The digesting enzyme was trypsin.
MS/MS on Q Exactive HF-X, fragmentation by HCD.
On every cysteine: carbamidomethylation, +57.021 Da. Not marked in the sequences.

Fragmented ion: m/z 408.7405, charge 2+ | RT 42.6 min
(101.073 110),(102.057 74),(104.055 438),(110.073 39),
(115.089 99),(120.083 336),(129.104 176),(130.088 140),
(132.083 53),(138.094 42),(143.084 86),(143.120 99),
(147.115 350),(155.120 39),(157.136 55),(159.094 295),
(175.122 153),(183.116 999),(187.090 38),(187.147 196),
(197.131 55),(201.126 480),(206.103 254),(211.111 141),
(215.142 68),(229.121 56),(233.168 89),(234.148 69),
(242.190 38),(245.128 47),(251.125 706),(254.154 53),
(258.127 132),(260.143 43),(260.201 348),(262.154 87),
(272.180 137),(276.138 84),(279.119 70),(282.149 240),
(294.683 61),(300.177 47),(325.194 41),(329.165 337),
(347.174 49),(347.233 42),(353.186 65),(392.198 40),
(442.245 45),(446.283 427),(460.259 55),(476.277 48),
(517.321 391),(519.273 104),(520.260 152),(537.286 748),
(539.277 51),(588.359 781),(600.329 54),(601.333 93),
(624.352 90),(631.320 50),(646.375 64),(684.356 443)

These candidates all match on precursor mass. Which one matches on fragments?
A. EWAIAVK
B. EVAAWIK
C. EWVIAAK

Final answer: B, EVAAWIK.

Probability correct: 99%
Ion assignments: 102.057 a1 | 129.104 y1-H2O | 130.088 y1-NH3 | 147.115 y1 | 159.094 imm W | 201.126 a2 | 211.111 b2-H2O | 229.121 b2 | 242.190 y2-H2O | 260.201 y2 | 282.149 b3-H2O | 294.683 y5^2 | 329.165 internal-AAW | 353.186 b4-H2O | 446.283 y3 | 517.321 y4 | 588.359 y5